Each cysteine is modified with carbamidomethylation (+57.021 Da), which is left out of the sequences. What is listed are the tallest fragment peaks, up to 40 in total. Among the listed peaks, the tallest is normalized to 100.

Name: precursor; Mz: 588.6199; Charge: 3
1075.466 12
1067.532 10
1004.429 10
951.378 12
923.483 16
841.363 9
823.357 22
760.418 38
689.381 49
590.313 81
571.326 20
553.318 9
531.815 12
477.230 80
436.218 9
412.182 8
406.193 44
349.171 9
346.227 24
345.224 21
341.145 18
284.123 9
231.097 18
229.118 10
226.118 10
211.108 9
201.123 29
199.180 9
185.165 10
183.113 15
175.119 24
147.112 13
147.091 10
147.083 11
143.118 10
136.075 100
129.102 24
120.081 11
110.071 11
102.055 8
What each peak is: y1 (147.112); y3 (349.171); y4 (406.193); y5 (477.230); y6 (590.313); y7 (689.381); y8 (760.418); y9 (923.483); y11 (1067.532); b2 (229.118); b9 (841.363); b10 (1004.429); b11 (1075.466); y1-H2O (129.102); b2-H2O (211.108); b5-H2O (436.218); b9-H2O (823.357); a1 (102.055); a2 (201.123); int. GPA (226.118); int. PAD (284.123); int. GPAD (341.145); int. PADQ (412.182); immonium Y (136.075)
Peptide: EVGPADQGSYAVIAGSS[Formyl]K
Confidence: 45%
Alternatives: EVGPADQGSYAVIAGS[Formyl]SK 45%
The peaks do not settle the modification site.
Protein match: Myosin-binding protein C, cardiac-type (MYBPC3, Q14896); Protein positions: 70-87

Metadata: Sample: Homo sapiens. Experimental condition: material: right atrium biopsy; clinical group: mitral valve regurgitation; fraction: 1. Digestion was done with trypsin. Mass spectrometer Q Exactive, fragmentation HCD.